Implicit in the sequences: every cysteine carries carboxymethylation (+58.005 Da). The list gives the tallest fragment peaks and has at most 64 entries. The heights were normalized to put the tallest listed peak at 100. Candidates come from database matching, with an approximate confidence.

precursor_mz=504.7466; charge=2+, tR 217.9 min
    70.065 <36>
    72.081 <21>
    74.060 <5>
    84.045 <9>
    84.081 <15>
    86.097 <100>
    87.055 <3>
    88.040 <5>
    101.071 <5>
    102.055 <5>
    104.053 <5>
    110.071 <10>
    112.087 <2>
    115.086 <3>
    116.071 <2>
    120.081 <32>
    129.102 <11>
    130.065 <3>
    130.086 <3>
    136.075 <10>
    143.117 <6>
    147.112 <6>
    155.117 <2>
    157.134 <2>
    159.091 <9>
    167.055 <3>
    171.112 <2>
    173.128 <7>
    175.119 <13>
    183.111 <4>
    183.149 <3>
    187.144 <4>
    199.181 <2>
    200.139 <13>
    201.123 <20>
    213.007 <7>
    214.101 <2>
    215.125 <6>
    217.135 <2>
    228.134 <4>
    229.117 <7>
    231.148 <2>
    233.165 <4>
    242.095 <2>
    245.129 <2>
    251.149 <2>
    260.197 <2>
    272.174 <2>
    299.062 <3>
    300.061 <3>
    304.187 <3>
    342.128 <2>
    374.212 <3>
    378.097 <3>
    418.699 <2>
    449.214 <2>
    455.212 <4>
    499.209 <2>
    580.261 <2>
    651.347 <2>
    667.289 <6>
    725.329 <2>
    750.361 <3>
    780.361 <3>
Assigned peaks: 175.119 (y1 +R); 449.214 (y3 +LC); 580.261 (y4 +M); 667.289 (y5 +S); 780.361 (y6 +L); 229.117 (b2 +DL); 88.040 (a1); 201.123 (a2); 86.097 (immonium L/I); 104.053 (immonium M); 112.087 (immonium R-NH3)
Proposed peptide: DLLSMLCR (confidence 0.95)
Modified residues: only the fixed ones | Formula: C41H73N11O14S2 | Explained intensity: 35% | Cleavages seen: 5 of 7 | From protein: Syntabulin (SYBU, F6YWG0) | Residues: 361-368 | Taxon: Callithrix jacchus | Observed mass: 1007.479 Da

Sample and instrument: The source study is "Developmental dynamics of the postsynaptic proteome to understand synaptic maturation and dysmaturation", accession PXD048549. Species listed for the study: Callithrix jacchus and Mus musculus. Experimental condition: health: normal; time: adult; extract: postsynaptic density fraction. Digestion protease: trypsin. Instrument used: Q Exactive HF-X. Fragmentation used: HCD.